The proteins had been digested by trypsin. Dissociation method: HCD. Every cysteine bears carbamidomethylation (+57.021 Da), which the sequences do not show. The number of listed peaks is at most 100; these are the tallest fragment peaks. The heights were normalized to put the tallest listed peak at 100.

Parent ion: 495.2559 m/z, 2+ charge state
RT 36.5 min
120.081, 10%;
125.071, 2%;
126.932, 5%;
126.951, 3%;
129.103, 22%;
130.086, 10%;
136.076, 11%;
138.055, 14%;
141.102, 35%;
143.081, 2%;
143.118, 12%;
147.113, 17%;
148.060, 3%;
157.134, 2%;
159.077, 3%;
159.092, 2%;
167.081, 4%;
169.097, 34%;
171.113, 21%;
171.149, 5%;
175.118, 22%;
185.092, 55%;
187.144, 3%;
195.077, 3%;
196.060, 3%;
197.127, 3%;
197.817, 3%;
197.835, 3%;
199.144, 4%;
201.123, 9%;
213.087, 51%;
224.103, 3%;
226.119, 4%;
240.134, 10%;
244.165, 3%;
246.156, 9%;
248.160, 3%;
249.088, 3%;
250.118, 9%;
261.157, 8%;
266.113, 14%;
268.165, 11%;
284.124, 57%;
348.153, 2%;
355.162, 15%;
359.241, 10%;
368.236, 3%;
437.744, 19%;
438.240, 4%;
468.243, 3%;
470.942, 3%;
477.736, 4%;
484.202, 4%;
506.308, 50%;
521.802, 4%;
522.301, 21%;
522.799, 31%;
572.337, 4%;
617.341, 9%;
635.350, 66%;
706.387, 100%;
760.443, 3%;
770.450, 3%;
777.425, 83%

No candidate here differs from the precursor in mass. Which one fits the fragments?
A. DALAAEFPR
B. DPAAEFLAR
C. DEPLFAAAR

Pick B, DPAAEFLAR. Matched b and y ions stand at 2 for A, 12 for B and 3 for C.

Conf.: 0.99
Peak assignments:
mz,ion
175.118,y1
246.156,y2
359.241,y3
506.308,y4
635.350,y5
706.387,y6
777.425,y7
437.744,y8++
213.087,b2
284.124,b3
355.162,b4
484.202,b5
617.341,y5-H2O
195.077,b2-H2O
266.113,b3-H2O
185.092,a2
141.102,int(PA-CO)
143.081,int(AA)
169.097,int(PA)
240.134,int(PAA)
261.157,int(FL)
348.153,int(AEF)
120.081,imm(F)